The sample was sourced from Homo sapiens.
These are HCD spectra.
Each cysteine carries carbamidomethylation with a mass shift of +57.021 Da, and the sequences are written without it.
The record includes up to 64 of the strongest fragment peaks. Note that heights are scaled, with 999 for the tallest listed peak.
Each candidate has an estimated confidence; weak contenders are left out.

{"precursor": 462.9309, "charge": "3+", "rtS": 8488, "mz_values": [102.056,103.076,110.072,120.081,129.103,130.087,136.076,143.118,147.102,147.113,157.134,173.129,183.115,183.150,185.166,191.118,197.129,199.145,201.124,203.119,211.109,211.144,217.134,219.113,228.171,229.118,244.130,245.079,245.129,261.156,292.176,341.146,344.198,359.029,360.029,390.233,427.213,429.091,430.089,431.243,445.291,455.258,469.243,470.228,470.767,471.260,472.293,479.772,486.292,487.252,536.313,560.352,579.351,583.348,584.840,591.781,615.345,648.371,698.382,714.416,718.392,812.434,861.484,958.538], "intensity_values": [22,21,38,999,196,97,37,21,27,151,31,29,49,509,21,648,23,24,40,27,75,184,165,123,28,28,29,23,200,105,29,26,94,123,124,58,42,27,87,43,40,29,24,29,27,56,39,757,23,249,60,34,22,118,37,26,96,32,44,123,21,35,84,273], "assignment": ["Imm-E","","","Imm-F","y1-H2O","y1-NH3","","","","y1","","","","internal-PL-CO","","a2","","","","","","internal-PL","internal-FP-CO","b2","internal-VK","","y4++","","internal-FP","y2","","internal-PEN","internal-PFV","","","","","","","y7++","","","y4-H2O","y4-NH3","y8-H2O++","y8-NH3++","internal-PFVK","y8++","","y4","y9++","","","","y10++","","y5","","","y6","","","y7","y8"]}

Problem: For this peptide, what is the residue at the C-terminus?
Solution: Lysine (K).

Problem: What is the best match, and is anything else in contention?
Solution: AFPLPFVKPENK (confidence 0.99)

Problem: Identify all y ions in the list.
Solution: y1, y2, y4, y5, y6, y7, y8, y9 and y10.

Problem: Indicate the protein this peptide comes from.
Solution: Glycine dehydrogenase (decarboxylating), mitochondrial (GLDC, P23378), residues 970 to 981.

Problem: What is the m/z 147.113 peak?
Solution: The ion y1 accounts for m/z 147.113: the last residue (K), charge 1+.

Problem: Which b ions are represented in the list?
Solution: b2.